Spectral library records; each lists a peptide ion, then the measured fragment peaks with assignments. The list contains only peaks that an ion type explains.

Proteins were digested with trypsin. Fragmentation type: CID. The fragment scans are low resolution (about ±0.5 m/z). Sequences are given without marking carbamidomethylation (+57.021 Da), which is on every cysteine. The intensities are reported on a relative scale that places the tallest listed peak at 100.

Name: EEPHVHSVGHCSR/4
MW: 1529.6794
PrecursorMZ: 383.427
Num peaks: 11
110.13 3 immonium H
241.16 8 b2-H2O
386.74 19 y10-H2O 3+
392.82 29 y10 3+ or y7-H2O 2+
401.89 21 y7 2+
422.30 16 y3
423.29 3 y3 isotope
425.16 100 y11 3+
470.40 5 y8 2+
519.95 6 y9 2+
616.31 3 y5
Estimated confidence: 99%

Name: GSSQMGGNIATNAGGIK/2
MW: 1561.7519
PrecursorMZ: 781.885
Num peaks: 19
374.28 14 y4
445.33 11 y5
491.23 13 b5
559.35 23 y6
660.44 16 y7
814.34 10 b9-H2O
815.35 28 b9-NH3
832.38 18 b9
844.51 26 y9
845.45 15 y9 isotope
903.43 13 b10
958.56 16 y10
1015.58 28 y11
1016.54 12 y11 isotope
1072.55 100 y12
1073.56 39 y12 isotope
1090.57 20 a12
1203.66 36 y13
1204.68 19 y13 isotope
Estimated confidence: 99%

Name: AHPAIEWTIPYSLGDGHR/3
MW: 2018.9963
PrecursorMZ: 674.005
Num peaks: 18
209.11 4 b2
369.30 3 y3
453.68 3 b8 2+
501.40 32 y9 2+
541.28 6 y5
542.30 2 y5 isotope
741.42 8 y7
742.38 3 y7 isotope
765.85 3 y13 2+
887.39 9 y8-NH3
888.36 12 b8-H2O
889.52 3 b8-H2O isotope
904.39 3 y8
906.75 100 y16 2+
1001.50 33 y9
1002.52 16 y9 isotope
1019.56 6 b9
1020.57 4 b9 isotope
Estimated confidence: 99%

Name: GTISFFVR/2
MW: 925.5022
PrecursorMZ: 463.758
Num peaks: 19
159.05 3 b2
175.12 9 y1
254.18 18 b3-H2O
272.16 3 b3
274.23 8 y2
331.22 3 a4
384.81 42 y6 2+
488.18 10 b5-H2O
506.27 6 b5
568.30 51 y4
569.29 6 y4 isotope
635.30 4 b6-H2O
637.40 4 y5-H2O
653.35 3 b6
655.32 100 y5
656.31 13 y5 isotope
752.41 5 b7
768.46 26 y6
769.46 4 y6 isotope
Estimated confidence: 99%

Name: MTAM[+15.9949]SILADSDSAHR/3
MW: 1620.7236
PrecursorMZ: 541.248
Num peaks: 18
233.15 6 b2
312.36 4 y2
336.65 6 y6 2+
394.27 8 y7 2+
451.32 4 b4
464.01 9 y13 3+
585.29 7 y5
586.45 22 y11 2+
633.28 7 b6-H2O
660.02 24 y12 2+
672.31 13 y6
686.49 7 y13-H2O 2+
695.54 100 y13 2+
736.90 6 y14-H2O 2+
746.12 66 y14 2+
787.37 10 y7
858.51 9 y8
971.50 6 y9
Estimated confidence: 99%